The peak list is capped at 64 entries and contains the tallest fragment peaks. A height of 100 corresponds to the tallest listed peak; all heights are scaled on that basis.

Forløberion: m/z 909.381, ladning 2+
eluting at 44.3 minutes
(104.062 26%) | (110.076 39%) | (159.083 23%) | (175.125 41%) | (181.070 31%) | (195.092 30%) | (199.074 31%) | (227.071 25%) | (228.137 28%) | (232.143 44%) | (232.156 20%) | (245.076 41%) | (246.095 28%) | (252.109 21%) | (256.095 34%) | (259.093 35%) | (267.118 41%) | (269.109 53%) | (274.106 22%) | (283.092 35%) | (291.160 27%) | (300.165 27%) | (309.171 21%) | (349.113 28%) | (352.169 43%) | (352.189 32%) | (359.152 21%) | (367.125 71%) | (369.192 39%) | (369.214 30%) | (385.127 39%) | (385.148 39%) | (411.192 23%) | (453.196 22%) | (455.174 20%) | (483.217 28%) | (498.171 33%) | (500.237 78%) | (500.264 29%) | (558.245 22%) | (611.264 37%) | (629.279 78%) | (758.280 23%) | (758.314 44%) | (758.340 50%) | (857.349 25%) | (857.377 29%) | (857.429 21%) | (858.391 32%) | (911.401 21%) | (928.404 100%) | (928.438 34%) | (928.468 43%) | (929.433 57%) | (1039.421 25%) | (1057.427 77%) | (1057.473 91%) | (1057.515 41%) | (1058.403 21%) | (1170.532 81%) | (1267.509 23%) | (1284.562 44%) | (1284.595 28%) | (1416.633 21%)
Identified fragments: [(175.125, "y1"), (232.143, "y2"), (369.192, "y3"), (500.237, "y4"), (629.279, "y5"), (758.314, "y6"), (857.377, "y7"), (928.438, "y8"), (1057.473, "y9"), (1170.532, "y10"), (1284.595, "y11"), (245.076, "b2"), (352.169, "y3-NH3"), (483.217, "y4-NH3"), (611.264, "y5-H2O"), (911.401, "y8-NH3"), (227.071, "b2-H2O"), (385.127, "b4-H2O"), (256.095, "int. DAS-H2O"), (274.106, "int. DAS"), (455.174, "int. EMHG")]
ID: EDASMNLEAVEEMHGR (prob. 0.99)
Share of listed intensity explained: 38%
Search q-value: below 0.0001
From protein: Urease accessory protein UreG (ureG, Q09066)
Location: 73-88
Measured neutral mass: 1816.747 Da
Residues the ladder does not order: E1-D2, A3-M5

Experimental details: The sample: organism: Helicobacter pylori. The sample was digested using trypsin.